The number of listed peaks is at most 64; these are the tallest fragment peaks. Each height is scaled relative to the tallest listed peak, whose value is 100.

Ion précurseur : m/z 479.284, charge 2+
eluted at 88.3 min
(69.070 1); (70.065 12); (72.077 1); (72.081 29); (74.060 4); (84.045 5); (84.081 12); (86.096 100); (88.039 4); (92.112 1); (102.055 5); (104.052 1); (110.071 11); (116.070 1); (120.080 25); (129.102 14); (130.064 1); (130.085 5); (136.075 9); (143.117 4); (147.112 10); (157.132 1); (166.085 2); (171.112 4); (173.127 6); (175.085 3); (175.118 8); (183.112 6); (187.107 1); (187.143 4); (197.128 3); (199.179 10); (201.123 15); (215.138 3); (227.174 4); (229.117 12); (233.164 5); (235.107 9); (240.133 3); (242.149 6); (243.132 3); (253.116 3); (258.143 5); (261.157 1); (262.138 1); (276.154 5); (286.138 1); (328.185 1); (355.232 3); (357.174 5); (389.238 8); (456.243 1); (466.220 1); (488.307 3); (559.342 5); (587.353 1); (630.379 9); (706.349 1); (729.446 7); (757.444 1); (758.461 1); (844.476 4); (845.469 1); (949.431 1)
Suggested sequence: LDVAAVLEK [almost certain]
Modified residues: none
Elemental formula: C43H76N10O14
Calculated monoisotopic mass: 956.5542 Da
Matched intensity: 66%
Bond coverage: 8 of 8
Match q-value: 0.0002
Organism: Mytilus edulis
Observed mass: 956.553 Da
Stretches of unproven order: none
Labelled peaks:
147.11 → y1
276.15 → y2
389.24 → y3
488.31 → y4
559.34 → y5
630.38 → y6
729.45 → y7
844.48 → y8
229.12 → b2
328.19 → b3
129.10 → y1-18
130.09 → y1-17
258.14 → y2-18
201.12 → a2
143.12 → internal VA-28
171.11 → internal VA
215.14 → internal LE-28
242.15 → internal VAA
243.13 → internal LE
286.14 → internal DVA
355.23 → internal AAVL
357.17 → internal DVAA
72.08 → imm(V)
84.05 → imm(E-18)
84.08 → imm(K-17)
86.10 → imm(L/I)
88.04 → imm(D)
102.06 → imm(E)

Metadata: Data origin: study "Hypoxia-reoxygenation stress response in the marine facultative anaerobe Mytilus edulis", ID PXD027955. Sample: Mytilus edulis. Experimental condition: material: digestive gland mitochondria; extract: phosphoprotein enrichment; treatment: hypoxia-reoxygenation (10 min anoxia, 15 min reoxygenation). Enzyme used for proteolysis: trypsin. Measurements were performed with Q Exactive as the instrument.